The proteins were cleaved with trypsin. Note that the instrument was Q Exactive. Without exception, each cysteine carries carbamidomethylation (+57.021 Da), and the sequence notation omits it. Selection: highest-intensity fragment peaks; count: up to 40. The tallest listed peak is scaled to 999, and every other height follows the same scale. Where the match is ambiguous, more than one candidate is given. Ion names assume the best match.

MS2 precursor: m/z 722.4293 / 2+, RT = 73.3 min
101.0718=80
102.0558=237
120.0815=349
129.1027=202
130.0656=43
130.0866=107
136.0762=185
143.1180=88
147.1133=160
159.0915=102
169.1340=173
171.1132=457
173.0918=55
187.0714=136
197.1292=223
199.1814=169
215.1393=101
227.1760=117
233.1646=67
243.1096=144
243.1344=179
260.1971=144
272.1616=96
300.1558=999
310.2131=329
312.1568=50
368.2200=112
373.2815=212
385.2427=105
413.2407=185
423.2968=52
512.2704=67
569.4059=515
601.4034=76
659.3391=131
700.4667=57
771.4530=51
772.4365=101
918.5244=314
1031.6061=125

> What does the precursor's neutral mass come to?
(m/z − 1.00728) × 2 = 1442.844 Da.

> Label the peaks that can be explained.
y(1) 147.1133, y(2) 260.1971, y(3) 373.2815, y(5) 569.4059, y(7) 771.4530, y(8) 918.5244, y(9) 1031.6061, b(2) 171.1132, b(3) 300.1558, b(4) 413.2407, y(1)-H2O 129.1027, y(1)-NH3 130.0866, a(2) 143.1180, a(3) 272.1616, a(4) 385.2427, int PV-CO 169.1340, int GE 187.0714, int PV 197.1292, int LL-CO 199.1814, int EL-CO 215.1393, int LL 227.1760, int EL 243.1344, int PVL 310.2131, int DPV 312.1568, int PVLL 423.2968, imm. E 102.0558, imm. F 120.0815

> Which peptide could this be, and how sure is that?
#1 LGELLFSDPVLLK (very high, 99%)